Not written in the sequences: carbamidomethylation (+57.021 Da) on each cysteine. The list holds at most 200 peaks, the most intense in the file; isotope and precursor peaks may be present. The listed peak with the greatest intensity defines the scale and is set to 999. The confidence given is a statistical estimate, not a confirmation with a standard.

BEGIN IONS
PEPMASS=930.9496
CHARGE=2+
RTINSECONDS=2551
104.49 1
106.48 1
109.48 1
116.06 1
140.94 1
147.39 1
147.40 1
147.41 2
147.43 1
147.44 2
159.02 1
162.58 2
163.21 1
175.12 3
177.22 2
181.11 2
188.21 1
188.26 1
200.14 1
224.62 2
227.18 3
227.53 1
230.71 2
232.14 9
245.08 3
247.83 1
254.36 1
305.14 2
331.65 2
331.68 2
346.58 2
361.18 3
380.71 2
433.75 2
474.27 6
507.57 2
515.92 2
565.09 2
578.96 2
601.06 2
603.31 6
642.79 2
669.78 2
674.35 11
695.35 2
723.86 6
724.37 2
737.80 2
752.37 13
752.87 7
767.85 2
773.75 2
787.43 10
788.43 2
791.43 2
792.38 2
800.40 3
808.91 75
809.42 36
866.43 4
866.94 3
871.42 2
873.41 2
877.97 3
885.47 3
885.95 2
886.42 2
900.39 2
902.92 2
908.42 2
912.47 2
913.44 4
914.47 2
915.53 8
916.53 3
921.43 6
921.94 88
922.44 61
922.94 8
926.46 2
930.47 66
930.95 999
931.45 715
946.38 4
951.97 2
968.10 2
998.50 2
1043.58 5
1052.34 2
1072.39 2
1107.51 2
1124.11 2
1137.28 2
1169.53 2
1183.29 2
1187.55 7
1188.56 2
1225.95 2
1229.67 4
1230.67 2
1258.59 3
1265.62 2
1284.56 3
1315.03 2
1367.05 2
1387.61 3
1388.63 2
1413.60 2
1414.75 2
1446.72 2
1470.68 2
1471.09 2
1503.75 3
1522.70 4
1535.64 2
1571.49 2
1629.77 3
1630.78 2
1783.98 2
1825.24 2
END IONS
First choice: EDLGGCWQKLAELEGR
Match probability: 0.99
Other contenders: n/a
Modified residues: only the fixed ones
Monoisotopic mass: 1859.8836 Da
Share of listed intensity explained: 91%
Precursor neutral mass: 1859.885 Da
Order not fixed by the main ion series: none
Peak assignments: 930.95 [precursor²⁺], 931.45 [precursor²⁺+i], 921.94 [precursor-H2O²⁺], 808.91 [y14²⁺], 922.44 [precursor-H2O²⁺+i], 809.42 [y14²⁺+i], 752.37 [y13²⁺], 674.35 [y6], 787.43 [y7], 232.14 [y2], 922.94 [precursor-H2O²⁺+2i], 915.53 [y8], 752.87 [y13²⁺+i], 1187.55 [b10], 603.31 [y5], 723.86 [y12²⁺], 474.27 [y4], 1043.58 [y9], 866.43 [y15²⁺], 1229.67 [y10], 946.38 [b8], 245.08 [b2], 1629.77 [b14], 1503.75 [y13], 866.94 [y15²⁺+i], 361.18 [y3], 916.53 [y8+i], 1258.59 [b11], 800.40 [y14-NH3²⁺], 175.12 [y1], 695.35 [y11²⁺], 1188.56 [b10+i], 1630.78 [b14+i], 724.37 [y12²⁺+i], 788.43 [y7+i], 1446.72 [y12], 1230.67 [y10+i]

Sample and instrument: Conditions of this sample: run type: standard. Fragmentation was carried out by HCD. The peptides are synthetic standards.